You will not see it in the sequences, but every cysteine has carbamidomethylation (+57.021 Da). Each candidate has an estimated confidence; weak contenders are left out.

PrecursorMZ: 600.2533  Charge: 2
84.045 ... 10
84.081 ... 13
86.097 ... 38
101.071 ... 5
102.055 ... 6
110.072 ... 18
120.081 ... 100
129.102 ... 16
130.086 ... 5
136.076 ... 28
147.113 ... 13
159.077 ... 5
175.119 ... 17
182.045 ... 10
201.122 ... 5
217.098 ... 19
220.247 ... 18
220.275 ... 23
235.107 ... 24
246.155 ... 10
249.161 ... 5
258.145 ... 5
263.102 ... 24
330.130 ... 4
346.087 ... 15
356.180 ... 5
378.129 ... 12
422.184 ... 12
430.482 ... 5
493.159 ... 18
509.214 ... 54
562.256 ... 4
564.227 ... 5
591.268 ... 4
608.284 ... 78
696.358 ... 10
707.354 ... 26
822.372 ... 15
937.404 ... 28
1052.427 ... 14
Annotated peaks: y1 +R = 175.119, y3 +SC = 422.184, y4 +S = 509.214, y5 +V = 608.284, y6 +V = 707.354, y7 +D = 822.372, y8 +D = 937.404, y9 +D = 1052.427, b2 +FD = 263.102, b3 +D = 378.129, b4 +D = 493.159, a2 = 235.107, internal DDV = 330.130, internal DDD = 346.087, imm F = 120.081
Rank 1: FDDDVVSSCR, firm
Theoretical neutral mass: 1198.4925 Da
Error: -0.3 ppm
Bond coverage: 8 of 9

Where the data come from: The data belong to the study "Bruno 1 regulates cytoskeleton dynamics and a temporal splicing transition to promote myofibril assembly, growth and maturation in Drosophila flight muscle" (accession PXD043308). Taxon: Drosophila melanogaster. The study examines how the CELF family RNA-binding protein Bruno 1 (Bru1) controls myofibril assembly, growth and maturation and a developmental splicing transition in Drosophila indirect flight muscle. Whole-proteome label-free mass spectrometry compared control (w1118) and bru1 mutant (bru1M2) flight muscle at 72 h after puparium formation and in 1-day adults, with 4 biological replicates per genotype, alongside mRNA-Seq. Experimental condition: material: flight muscle. The digest was prepared with trypsin. Instrument: Q Exactive HF, HCD.